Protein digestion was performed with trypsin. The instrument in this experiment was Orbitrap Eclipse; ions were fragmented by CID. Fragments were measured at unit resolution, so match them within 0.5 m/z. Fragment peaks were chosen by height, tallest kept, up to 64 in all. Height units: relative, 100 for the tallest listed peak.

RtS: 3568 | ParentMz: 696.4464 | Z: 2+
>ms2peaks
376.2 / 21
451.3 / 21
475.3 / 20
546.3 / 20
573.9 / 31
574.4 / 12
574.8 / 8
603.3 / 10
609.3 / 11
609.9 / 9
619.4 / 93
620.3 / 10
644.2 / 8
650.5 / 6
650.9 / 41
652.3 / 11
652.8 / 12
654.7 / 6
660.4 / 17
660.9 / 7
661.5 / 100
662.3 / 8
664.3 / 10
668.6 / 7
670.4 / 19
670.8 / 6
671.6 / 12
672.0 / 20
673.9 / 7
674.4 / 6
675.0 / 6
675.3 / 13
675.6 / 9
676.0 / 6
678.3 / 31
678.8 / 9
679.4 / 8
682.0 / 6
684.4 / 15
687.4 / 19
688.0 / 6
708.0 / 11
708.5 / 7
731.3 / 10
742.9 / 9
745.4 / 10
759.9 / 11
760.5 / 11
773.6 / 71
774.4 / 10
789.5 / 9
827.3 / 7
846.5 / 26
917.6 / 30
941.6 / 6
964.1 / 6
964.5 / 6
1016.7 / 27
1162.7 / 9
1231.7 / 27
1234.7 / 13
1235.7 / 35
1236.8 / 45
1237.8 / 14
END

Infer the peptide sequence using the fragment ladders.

The neutral mass of the precursor (m/z 696.4464, 2+) is 1390.878 Da.

y series | from C-terminus | start H2O + H+ (19.018):
y1 451.3: +432.3 = K(+304.21)
y3 619.4: +168.1 = possibly A + P
y5 789.5: +170.1 = possibly A + V, or G + L/I
y6 846.5: +57.0 = G
y7 917.6: +71.1 = A
y8 1016.7: +99.1 = V
What remains between the final y ion and the whole peptide (MH+)? 375.2 = A with the terminal +304.21

From a start of one proton (1.007), the b ions read from the N-terminal end:
b1 376.2: +375.2 = A with the terminal +304.21
b2 475.3: +99.1 = V
b3 546.3: +71.0 = A
b4 603.3: +57.0 = G
b5 660.4: +57.1 = G
b6 773.6: +113.2 = L/I
b8 941.6: +168.0 = possibly A + P
The whole peptide (MH+ - H2O) lies 432.3 above the last b ion, matching K(+304.21)

So far the sequence reads [+304.2071]-AVAGGL(168.0 Da)K[+304.2071], with masses in place of the unread parts. Any L could be I.

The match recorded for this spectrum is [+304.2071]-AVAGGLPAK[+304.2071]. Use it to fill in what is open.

168.0 Da is PA, whose residues add up to 168.090.
Its calculated mass is 1390.879 Da, and the precursor gives 1390.878.

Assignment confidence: firm
Interpreted peaks:
m/z 451.3: y1
m/z 619.4: y3
m/z 789.5: y5
m/z 846.5: y6
m/z 917.6: y7
m/z 1016.7: y8
m/z 376.2: b1
m/z 475.3: b2
m/z 546.3: b3
m/z 603.3: b4
m/z 660.4: b5
m/z 773.6: b6
m/z 941.6: b8
m/z 745.4: a6
m/z 687.4: p-H2O(2+)
m/z 620.3: y3+i
m/z 774.4: b6+i